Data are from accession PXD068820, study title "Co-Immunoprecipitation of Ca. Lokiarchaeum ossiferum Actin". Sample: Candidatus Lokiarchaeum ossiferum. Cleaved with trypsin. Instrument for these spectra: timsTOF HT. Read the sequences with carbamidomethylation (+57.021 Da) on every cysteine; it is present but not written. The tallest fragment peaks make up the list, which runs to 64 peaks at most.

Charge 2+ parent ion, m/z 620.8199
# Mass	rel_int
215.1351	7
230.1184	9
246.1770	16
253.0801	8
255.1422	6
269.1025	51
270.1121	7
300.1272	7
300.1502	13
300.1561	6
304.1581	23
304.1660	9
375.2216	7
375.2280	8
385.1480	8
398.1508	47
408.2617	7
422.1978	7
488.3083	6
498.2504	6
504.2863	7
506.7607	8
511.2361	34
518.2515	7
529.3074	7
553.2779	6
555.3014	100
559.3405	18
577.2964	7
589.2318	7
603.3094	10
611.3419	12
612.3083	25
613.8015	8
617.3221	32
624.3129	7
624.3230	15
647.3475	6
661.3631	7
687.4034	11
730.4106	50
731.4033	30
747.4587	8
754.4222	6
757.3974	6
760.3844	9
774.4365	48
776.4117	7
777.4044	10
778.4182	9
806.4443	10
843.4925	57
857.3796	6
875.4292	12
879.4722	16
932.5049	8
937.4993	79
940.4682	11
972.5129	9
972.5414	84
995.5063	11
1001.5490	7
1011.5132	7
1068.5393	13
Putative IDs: {"MHEILVVDER": "99%"}
PTMs: none
Molecular formula: C53H89N15O17S
Theoretical neutral mass: 1239.6282 Da
Precursor mass error: -2.3 ppm
Intensity explained: 55%
Backbone bonds with an ion: 7 of 9
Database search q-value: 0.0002
Taxon: Candidatus Lokiarchaeum
Explained peaks:
- 269.1025: b2+
- 300.1561: y5-H2O++
- 304.1581: y2+
- 398.1508: b3+
- 511.2361: b4+
- 518.2515: y4+
- 555.3014: y9++
- 612.3083: precursor-NH3++
- 617.3221: y5+
- 624.3129: b5+
- 730.4106: y6+
- 843.4925: y7+
- 937.4993: b8+
- 972.5414: y8+